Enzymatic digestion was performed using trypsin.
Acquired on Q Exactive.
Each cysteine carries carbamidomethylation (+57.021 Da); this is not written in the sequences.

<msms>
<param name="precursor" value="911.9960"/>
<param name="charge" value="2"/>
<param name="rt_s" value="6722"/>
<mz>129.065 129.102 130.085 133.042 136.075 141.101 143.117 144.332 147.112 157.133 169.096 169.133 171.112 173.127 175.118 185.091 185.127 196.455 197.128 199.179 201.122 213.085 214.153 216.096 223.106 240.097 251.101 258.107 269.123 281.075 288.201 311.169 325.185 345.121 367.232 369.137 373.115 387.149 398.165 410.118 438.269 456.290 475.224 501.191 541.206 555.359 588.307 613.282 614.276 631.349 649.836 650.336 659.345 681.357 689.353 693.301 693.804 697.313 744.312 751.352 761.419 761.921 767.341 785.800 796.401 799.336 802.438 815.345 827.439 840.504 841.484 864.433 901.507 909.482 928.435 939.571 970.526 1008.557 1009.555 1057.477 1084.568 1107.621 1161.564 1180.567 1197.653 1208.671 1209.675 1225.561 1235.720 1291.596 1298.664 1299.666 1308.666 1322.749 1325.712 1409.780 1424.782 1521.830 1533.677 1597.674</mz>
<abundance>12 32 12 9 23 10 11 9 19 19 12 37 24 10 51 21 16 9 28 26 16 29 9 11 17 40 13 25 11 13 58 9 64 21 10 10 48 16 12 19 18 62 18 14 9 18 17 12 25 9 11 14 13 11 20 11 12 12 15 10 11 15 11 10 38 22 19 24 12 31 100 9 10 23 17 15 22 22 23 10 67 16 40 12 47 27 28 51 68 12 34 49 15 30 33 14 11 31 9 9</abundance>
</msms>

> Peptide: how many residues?
The peptide is 16 residues long.

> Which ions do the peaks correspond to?
y1 +R	175.12
y5	631.35
y7 +PL	841.48
y8 +E	970.53
y9 +N	1084.57
y10 +L	1197.65
y11 +Q	1325.71
y12 +V	1424.78
y13 +P	1521.83
y13++	761.42
b2 +VA	171.11
a2	143.12
y13++ 13C	761.92

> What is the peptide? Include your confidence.
VAMPVQLNEPLNTLQR (prob. 99%)

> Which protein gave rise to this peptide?
Oxysterol-binding protein (OSBPL3, A0A671XYX7), residues 507 to 522.

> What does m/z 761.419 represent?
m/z 761.419 is y13++: the last 13 residues (PVQLNEPLNTLQR), charge 2+.